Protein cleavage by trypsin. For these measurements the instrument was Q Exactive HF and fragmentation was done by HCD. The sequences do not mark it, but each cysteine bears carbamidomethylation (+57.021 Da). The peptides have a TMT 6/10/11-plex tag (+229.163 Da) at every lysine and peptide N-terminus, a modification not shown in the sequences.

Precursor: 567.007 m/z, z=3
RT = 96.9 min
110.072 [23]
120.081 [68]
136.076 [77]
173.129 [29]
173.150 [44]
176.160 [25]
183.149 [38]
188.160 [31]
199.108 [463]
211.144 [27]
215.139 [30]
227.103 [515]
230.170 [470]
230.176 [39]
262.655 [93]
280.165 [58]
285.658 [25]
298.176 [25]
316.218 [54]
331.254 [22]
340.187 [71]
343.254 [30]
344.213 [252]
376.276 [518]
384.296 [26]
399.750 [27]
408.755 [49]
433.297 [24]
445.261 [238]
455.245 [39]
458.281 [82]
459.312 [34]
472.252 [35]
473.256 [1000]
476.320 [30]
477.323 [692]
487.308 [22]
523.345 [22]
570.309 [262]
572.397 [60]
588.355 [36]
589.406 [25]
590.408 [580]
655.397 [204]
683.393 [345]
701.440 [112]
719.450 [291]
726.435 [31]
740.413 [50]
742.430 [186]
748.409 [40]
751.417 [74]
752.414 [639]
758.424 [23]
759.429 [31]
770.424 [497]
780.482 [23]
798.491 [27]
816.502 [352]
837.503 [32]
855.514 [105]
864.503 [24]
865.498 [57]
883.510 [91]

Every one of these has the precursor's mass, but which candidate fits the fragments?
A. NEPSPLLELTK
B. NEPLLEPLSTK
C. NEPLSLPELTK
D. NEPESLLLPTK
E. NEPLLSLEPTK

C fits best.

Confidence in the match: 0.99
Explained peaks:
ion	m/z
int. PL-CO	183.149
int. EP-CO	199.108
int. PL	211.144
int. LT	215.139
int. EP	227.103
cleaved tag	230.170
int. PLS-H2O	280.165
int. PLS	298.176
a(1)	316.218
int. EPL	340.187
b(1)	344.213
y(1)	376.276
y(5)-H2O^2+	399.750
y(5)^2+	408.755
a(2)	445.261
b(2)-H2O	455.245
y(2)-H2O	459.312
b(2)	473.256
y(2)	477.323
b(3)	570.309
y(3)-H2O	572.397
y(3)	590.408
a(4)	655.397
b(4)	683.393
y(4)-H2O	701.440
y(4)	719.450
a(5)	742.430
b(5)-H2O	752.414
b(5)	770.424
y(5)-H2O	798.491
y(5)	816.502
a(6)	855.514
b(6)-H2O	865.498
b(6)	883.510